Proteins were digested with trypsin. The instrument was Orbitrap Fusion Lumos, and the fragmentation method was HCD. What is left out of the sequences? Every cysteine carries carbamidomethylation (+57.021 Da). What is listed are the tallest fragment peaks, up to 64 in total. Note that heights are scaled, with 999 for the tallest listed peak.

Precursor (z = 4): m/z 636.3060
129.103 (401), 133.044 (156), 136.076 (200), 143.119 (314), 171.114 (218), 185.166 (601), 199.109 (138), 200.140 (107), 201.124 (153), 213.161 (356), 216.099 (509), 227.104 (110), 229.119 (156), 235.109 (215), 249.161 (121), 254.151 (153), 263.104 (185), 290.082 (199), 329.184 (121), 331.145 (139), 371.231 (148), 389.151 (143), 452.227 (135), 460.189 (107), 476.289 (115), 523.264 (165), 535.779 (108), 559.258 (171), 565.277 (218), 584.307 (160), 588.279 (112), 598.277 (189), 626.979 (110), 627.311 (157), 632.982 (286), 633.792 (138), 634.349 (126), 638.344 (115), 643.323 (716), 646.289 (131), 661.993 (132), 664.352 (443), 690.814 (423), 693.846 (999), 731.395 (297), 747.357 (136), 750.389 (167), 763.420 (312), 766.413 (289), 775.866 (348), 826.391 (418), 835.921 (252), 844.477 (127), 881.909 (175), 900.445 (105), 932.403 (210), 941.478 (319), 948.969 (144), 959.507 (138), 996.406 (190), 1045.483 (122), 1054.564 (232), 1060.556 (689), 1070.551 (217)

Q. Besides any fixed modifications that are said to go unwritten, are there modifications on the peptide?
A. No.

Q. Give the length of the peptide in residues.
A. Its length is 23 residues.

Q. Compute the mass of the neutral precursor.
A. Result 2541.195 Da; calc: (m/z − 1.00728) × 4.

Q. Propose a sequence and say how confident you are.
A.
  GLCEVSPEGNLTGVTECHGIERK [firm, 99%]

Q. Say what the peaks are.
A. 565.277 y9++, 643.323 y11++, 693.846 y12++, 750.389 y13++, 835.921 y15++, 900.445 y16++, 948.969 y17++, 632.982 y17+++, 661.993 y18+++, 171.114 b2, 331.145 b3, 460.189 b4, 559.258 b5, 646.289 b6, 129.103 y1-H2O, 143.119 a2, 329.184 NLT internal, 371.231 LTGV internal, 389.151 CEV internal, 133.044 immonium C(cam)
Probably co-isolated: IVTDISPETGLK (2+), giving 213.161 b2, 731.395 y7, 844.477 y8, 959.507 y9, 1060.556 y10